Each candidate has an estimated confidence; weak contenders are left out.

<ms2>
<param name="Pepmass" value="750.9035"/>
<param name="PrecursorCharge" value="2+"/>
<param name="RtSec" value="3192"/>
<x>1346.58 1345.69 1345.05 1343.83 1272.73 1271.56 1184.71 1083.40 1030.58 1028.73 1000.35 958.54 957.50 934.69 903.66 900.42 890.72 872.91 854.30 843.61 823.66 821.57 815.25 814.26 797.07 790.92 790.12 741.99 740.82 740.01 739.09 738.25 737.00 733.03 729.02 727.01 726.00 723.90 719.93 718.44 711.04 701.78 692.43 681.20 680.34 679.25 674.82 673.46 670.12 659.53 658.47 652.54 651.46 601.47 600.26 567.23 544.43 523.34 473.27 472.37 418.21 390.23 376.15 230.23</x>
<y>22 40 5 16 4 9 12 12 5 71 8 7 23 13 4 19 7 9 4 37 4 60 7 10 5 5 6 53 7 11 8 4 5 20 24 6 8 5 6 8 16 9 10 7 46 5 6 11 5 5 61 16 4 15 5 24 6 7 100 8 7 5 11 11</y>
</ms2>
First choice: [TMT6plex]-STC[Methylthio]IYGGAPK[TMT6plex]
Posterior probability: 99%
Lower-ranked matches: none close
PTMs: a TMT 6/10/11-plex tag on the N-terminus, methylthio (MMTS) blocking on C3 and a TMT 6/10/11-plex tag on K10 | Formula: C60[13C]8H111N13[15N]2O18S2 | Theoretical neutral mass: 1499.7882 Da | Precursor mass error: +2.8 ppm | Explained intensity: 62% | Bond coverage: 9 of 9 | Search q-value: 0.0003 | Observed mass: 1499.792 Da
Identified fragments: 376.15 (y1) | 390.23 (a2) | 418.21 (b2) | 473.27 (y2) | 544.43 (y3) | 567.23 (b3) | 601.47 (y4) | 652.54 (a4) | 658.47 (y5) | 659.53 (y5 13C) | 680.34 (b4) | 681.20 (b4 13C) | 741.99 (prec-H2O^2) | 821.57 (y6) | 843.61 (b5) | 900.42 (b6) | 934.69 (y7) | 957.50 (b7) | 958.54 (b7 13C) | 1028.73 (b8) | 1083.40 (y8) | 1184.71 (y9)

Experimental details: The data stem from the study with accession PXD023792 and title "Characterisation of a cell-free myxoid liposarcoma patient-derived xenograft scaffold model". The sample originates from Homo sapiens. Experimental condition: material: decellularised tumour scaffold; clinical group: myxoid liposarcoma. Proteolytic enzyme: trypsin. Acquired on Orbitrap Fusion with CID. Expect fragment mass errors of up to 0.5 m/z.